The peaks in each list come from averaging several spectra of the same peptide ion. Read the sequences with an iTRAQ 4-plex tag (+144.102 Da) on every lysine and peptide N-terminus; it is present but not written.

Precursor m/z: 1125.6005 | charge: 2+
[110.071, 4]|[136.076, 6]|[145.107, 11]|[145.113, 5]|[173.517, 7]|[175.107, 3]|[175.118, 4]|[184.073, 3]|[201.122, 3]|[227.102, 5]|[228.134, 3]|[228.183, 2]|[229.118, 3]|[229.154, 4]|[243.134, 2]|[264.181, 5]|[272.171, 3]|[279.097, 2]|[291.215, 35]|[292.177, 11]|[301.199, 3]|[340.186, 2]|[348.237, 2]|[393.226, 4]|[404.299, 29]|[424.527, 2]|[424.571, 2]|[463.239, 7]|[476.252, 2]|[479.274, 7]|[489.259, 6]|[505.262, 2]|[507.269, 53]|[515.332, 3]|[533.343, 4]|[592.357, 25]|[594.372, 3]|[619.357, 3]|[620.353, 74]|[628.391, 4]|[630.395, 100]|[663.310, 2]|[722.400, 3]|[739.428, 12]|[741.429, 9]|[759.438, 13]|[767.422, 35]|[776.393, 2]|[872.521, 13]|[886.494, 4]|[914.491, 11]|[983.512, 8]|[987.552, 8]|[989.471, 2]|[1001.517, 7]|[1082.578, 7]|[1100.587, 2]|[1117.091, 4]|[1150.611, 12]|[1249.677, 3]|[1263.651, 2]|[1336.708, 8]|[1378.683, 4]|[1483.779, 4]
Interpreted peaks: y1 291.215, y2 404.299, y3 533.343, y4 630.395, y5 759.438, y6 872.521, y7 987.552, y8 1150.611, y9 1249.677, y10 1336.708, y11 1483.779, b1 292.177, b2 393.226, b3 507.269, b4 620.353, b5 767.422, b6 914.491, b7 1001.517, b8 1100.587, b9 1263.651, b10 1378.683, y3-H2O 515.332, y5-H2O 741.429, b3-H2O 489.259, b7-H2O 983.512, b8-H2O 1082.578, a1 264.181, a3 479.274, a4 592.357, a5 739.428, a6 886.494, parent-NH3++ 1117.091, internal-DI-CO 201.122, internal-EP 227.102, internal-NL 228.134, internal-DI 229.118, internal-IE 243.134, internal-YD 279.097, internal-IEP 340.186, internal-TNLF 476.252, imm(Y) 136.076, intact tag 145.107
Match: FTNLFFSVYDIEPELK
Confidence: 99%
Modifications: only the fixed ones | Share of listed intensity explained: 89% | Bond coverage: 15 of 15 | Protein's organism: Plasmodium falciparum

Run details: The sample under study is from Plasmodium falciparum. Method used for fragmentation: HCD.